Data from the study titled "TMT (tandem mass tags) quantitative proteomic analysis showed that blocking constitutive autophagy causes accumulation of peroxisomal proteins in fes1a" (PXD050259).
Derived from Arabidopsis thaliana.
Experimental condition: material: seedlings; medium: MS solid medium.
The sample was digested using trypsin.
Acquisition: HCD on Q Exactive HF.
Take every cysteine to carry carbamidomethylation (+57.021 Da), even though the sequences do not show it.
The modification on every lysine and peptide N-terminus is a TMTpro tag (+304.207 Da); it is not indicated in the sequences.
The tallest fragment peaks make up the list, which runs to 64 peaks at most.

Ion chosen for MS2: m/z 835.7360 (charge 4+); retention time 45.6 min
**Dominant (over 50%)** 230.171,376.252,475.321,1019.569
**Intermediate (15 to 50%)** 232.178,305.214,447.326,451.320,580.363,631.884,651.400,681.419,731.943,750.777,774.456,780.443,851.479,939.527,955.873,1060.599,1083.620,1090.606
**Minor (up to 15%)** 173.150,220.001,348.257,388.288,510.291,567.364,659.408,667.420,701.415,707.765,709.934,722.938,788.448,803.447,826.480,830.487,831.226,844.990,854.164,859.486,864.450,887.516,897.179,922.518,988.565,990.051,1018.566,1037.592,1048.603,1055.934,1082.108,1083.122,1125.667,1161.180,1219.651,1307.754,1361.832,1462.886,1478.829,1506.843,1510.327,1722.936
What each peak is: intact tag (305.21), a1 (348.26), b1 (376.25), a2 (447.33), y1 (451.32), b2 (475.32), y7(2+) (510.29), b5(2+) (567.36), y2 (580.36), b6(2+) (631.88), y3 (651.40), int. PEK (659.41), b7(2+) (681.42), b4 (701.42), b11(3+) (707.77), b8-H2O(2+) (722.94), b8(2+) (731.94), b12(3+) (750.78), b13(3+) (774.46), y4 (780.44), int. PEKE (788.45), y10(2+) (826.48), b15(3+) (830.49), precursor-H2O(4+) (831.23), b10(2+) (844.99), y5 (851.48), b16(3+) (854.16), int. PEKEA (859.49), int. PEKEV (887.52), b17(3+) (897.18), y6 (922.52), y12(2+) (939.53), y18(3+) (955.87), int. PEKEVT (988.57), y13(2+) (990.05), y7 (1019.57), y8 (1090.61), b12(2+) (1125.67), b13(2+) (1161.18), y9 (1219.65), b7 (1361.83), b8 (1462.89)
Proposed peptide: AVPEKEVTPEKEAPAAEAEK
Certainty: confident, 99%
Formula: C124[13C]28H251N27[15N]8O46 | Precursor error: +2.1 ppm | Backbone bonds with an ion: 17 of 19 | Precursor neutral mass: 3338.915 Da